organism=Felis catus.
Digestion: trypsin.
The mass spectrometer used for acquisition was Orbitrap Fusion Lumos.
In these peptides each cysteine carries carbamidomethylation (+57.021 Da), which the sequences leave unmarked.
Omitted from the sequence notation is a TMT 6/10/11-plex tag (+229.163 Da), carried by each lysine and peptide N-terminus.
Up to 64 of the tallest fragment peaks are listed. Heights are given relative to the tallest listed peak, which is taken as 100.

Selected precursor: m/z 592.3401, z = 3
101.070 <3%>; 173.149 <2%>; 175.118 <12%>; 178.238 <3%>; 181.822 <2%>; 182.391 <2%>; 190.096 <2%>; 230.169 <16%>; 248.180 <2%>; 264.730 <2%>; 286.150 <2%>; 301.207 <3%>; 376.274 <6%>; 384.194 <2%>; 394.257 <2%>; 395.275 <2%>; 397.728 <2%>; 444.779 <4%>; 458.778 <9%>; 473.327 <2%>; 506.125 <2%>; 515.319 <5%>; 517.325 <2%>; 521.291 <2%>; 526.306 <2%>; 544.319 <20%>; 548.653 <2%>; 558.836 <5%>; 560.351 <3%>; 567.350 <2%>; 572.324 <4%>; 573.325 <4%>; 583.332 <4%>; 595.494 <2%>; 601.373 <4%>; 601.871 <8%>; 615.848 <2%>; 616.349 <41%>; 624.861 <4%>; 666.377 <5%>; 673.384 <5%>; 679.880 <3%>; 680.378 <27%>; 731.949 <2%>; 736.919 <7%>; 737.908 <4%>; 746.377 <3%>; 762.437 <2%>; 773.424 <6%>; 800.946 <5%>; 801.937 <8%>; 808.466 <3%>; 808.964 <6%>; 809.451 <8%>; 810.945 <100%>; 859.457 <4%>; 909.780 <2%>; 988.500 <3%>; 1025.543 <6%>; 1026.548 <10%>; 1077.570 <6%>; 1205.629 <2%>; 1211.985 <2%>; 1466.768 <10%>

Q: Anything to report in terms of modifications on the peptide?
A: No.

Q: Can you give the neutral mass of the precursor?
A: The value is 1773.998 Da, the product of (m/z − 1.00728) and 3.

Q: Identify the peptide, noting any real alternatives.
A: {"AEKELSDQIQR": "high"}

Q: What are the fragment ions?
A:
| m/z | ion |
|---|---|
| 616.35 | b7++ |
| 680.38 | b8++ |
| 544.32 | y4+ |
| 230.17 | whole tag |
| 175.12 | y1+ |
| 458.78 | b4++ |
| 736.92 | b9++ |
| 515.32 | b5++ |
| 673.38 | y9++ |
| 558.84 | b6++ |
| 800.95 | b10++ |
| 737.91 | y10++ |
| 859.46 | y7+ |
| 301.21 | b1+ |
| 746.38 | y6+ |
| 988.50 | y8+ |
| 101.07 | immonium Q |
| 526.31 | y4-H2O+ |
| 286.15 | y2-NH3+ |
| 394.26 | b3++ |

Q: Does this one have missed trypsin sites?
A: Missed after K3; count 1.

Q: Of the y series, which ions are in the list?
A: y1, y4, y6, y7, y8, y9 and y10.

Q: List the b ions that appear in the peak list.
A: b1, b3, b4, b5, b6, b7, b8, b9 and b10.

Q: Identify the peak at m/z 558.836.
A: The peak at m/z 558.836 is the ion b6++, which here means the first 6 residues (AEKELS), charge 2+.